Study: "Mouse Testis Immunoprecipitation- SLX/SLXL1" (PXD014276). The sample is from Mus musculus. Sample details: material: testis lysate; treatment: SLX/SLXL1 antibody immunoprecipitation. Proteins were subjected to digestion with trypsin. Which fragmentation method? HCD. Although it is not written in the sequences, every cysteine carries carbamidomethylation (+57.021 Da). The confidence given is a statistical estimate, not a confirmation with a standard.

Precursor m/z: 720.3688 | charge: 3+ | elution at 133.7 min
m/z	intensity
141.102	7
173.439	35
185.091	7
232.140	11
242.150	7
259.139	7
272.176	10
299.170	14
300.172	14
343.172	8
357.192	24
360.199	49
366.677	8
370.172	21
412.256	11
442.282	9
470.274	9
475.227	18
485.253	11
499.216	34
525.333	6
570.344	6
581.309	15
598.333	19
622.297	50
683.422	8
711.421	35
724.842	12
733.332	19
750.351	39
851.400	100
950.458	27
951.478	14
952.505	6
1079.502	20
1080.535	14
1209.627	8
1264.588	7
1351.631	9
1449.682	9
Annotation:
232.14 → y2 +GR
360.20 → y3 +Q
475.23 → y4 +D
622.30 → y5 +F
750.35 → y6 +Q
851.40 → y7 +T
950.46 → y8 +V
1079.50 → y9 +E
1264.59 → y11 +GQ
1351.63 → y12 +S
724.84 → y13(2+) +P
300.17 → b2 +LW
357.19 → b3 +G
470.27 → b4 +L
598.33 → b5 +Q
711.42 → b6 +I
1209.63 → b11
343.17 → y3-17
733.33 → y6-17
366.68 → y6-18(2+)
581.31 → b5-17
272.18 → a2
442.28 → a4
570.34 → a5
683.42 → a6
185.09 → int. PS
242.15 → int. LQ
299.17 → int. GLQ
370.17 → int. PSGQ
412.26 → int. GLQI
485.25 → int. WGLQ
499.22 → int. PSGQE
Suggested sequence: LWGLQIPSGQEVTQFDQGR
Est. probability: 0.99
Other contenders: n/a
Explained intensity: 87%; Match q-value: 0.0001; Taxon: Mus musculus; Order taken from the database: L1-W2, G9-Q10, G18-R19